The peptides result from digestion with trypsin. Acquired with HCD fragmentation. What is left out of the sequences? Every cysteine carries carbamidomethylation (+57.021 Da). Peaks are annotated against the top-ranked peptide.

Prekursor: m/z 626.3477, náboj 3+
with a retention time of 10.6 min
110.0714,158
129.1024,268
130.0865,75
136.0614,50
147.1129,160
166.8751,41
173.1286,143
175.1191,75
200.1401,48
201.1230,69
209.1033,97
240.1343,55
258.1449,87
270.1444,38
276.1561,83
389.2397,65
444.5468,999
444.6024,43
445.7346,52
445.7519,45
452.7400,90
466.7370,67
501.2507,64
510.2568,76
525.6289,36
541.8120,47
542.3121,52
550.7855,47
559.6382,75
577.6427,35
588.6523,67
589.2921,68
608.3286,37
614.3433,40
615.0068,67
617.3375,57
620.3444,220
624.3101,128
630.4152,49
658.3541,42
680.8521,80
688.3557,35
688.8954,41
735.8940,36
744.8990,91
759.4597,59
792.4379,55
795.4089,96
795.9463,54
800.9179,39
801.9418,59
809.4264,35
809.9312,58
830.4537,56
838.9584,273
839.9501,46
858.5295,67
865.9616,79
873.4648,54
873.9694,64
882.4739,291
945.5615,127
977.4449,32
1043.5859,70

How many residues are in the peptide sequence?
16 residues in total.

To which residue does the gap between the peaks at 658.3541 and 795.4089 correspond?
A gap of 137.0548 fits histidine (H), residue mass 137.0589.

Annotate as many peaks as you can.
882.4739 -> y15^2+; 838.9584 -> y14^2+; 129.1024 -> y1-H2O; 620.3444 -> precursor-H2O^3+; 147.1129 -> y1; 110.0714 -> imm(H); 173.1286 -> a2; 624.3101 -> b11^2+; 945.5615 -> y8; 795.4089 -> b7; 744.8990 -> b13^2+; 258.1449 -> y2-H2O; 276.1561 -> y2; 680.8521 -> b12^2+; 865.9616 -> b15^2+; 510.2568 -> b9^2+; 130.0865 -> y1-NH3; 559.6382 -> y14^3+; 201.1230 -> b2; 858.5295 -> y7; 588.6523 -> y15^3+; 466.7370 -> b8^2+; 389.2397 -> y3; 501.2507 -> b9-H2O^2+; 873.9694 -> y15-H2O^2+ isotope; 759.4597 -> y6; 792.4379 -> b14-H2O^2+; 873.4648 -> y15-H2O^2+; 542.3121 -> y9^2+ isotope; 630.4152 -> y5; 550.7855 -> b10-H2O^2+; 541.8120 -> y9^2+; 658.3541 -> b6; 270.1444 -> b3-H2O; 735.8940 -> b13-H2O^2+

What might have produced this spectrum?
LSSVDRHHSVEIKIEK
Probability correct: 0.99
Runners-up: n/a